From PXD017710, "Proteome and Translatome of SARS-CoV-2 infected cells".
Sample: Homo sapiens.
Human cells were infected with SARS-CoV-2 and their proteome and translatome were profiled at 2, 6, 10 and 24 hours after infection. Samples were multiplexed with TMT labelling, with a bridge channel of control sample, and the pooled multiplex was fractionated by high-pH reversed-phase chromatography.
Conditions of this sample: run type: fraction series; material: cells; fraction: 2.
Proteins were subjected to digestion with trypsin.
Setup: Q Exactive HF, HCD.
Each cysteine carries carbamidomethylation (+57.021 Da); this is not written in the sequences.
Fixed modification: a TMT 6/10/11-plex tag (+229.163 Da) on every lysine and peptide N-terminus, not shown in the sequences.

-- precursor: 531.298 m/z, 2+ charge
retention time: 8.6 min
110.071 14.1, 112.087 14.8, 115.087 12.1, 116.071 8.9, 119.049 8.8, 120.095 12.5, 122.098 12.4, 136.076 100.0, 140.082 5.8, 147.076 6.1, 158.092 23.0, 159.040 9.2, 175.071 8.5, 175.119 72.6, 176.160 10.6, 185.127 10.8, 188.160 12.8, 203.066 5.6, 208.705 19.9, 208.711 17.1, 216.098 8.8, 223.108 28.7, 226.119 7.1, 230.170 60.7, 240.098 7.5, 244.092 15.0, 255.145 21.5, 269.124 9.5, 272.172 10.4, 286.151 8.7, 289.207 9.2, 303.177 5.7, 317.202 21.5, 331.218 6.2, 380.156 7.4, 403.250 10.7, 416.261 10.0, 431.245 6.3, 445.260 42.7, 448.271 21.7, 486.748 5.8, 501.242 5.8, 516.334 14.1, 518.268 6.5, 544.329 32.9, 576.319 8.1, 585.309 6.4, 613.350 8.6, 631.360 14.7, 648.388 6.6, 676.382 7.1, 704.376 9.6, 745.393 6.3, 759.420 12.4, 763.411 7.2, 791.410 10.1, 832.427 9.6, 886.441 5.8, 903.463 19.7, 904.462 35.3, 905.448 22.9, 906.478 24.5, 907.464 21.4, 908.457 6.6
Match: SQVSQQR (confidence 0.99)
Matched intensity: 36%
Backbone bonds with an ion: 6 of 6
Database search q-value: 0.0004
Protein: RNA polymerase II-associated protein 1 (RPAP1, Q9BWH6)
Order not shown by the fragments: none
Peaks accounted for: 175.12 y1 | 303.18 y2 | 518.27 y4 | 745.39 y6 | 317.20 b1 | 445.26 b2 | 544.33 b3 | 631.36 b4 | 759.42 b5 | 158.09 y1-NH3 | 286.15 y2-NH3 | 501.24 y4-NH3 | 613.35 b4-H2O | 289.21 a1 | 516.33 a3 | 112.09 imm(R-NH3) | 230.17 tag ion